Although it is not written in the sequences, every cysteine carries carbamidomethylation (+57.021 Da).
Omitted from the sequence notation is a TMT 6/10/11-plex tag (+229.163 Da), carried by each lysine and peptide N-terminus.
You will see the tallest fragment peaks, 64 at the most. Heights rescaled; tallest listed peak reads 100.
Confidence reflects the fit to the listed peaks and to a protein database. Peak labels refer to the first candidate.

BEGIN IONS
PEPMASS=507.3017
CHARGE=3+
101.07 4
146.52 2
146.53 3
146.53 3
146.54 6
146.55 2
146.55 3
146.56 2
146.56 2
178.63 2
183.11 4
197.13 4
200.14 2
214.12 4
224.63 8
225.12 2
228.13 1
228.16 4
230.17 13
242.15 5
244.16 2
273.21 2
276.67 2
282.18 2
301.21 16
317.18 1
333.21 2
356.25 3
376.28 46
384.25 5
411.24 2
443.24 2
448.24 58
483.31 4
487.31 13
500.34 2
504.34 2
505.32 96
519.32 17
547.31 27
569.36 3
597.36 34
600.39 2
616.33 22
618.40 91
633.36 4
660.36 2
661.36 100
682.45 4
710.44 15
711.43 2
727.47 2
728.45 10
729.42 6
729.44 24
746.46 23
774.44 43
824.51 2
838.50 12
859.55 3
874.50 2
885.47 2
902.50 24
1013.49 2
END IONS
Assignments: 376.28: y1+ +K, 505.32: y2+ +Q[Deamidated], 618.40: y3+ +I, 746.46: y4+ +Q, 859.55: y5+ +L, 301.21: b1+ +A, 448.24: b2+ +M[Oxidation], 547.31: b3+ +V, 661.36: b4+ +N, 774.44: b5+ +L, 902.50: b6+ +Q, 487.31: y2-H2O+, 600.39: y3-H2O+, 728.45: y4-H2O+, 729.44: y4-NH3+, 384.25: b2-CH4SO+, 483.31: b3-CH4SO+, 597.36: b4-CH4SO+, 710.44: b5-CH4SO+, 838.50: b6-CH4SO+, 885.47: b6-NH3+, 273.21: a1+, 519.32: a3+, 633.36: a4+, 874.50: a6+, 200.14: internal-NL-CO, 214.12: internal-VN, 228.13: internal-NL, 242.15: internal-LQ, 101.07: immonium Q, 230.17: intact tag
First choice: AM[Oxidation]VNLQIQ[Deamidated]K
Match probability: 0.99
Next best: nothing close
Formula: C61[13C]8H120N14[15N]2O19S; Explained intensity: 86%; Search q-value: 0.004; From protein: CDGSH iron-sulfur domain-containing protein 1 (Cisd1, Q91WS0); Protein's organism: Mus musculus; Order taken from the database: none

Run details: Taxon: Mus musculus. Liver lysed in SDS buffer with light IAA; reversible oxidations reduced with DTT and alkylated with heavy IAA; TCA precipitation, Lys-C/trypsin digestion, TMT labelling, high-pH reverse-phase fractionation, nano-LC-MS/MS on Orbitrap Fusion Lumos; MaxQuant. Proteolysis was carried out with trypsin. The measurements were made on Orbitrap Fusion Lumos. Multiply charged fragments may be listed at their singly charged m/z, since the data were charge-deconvoluted.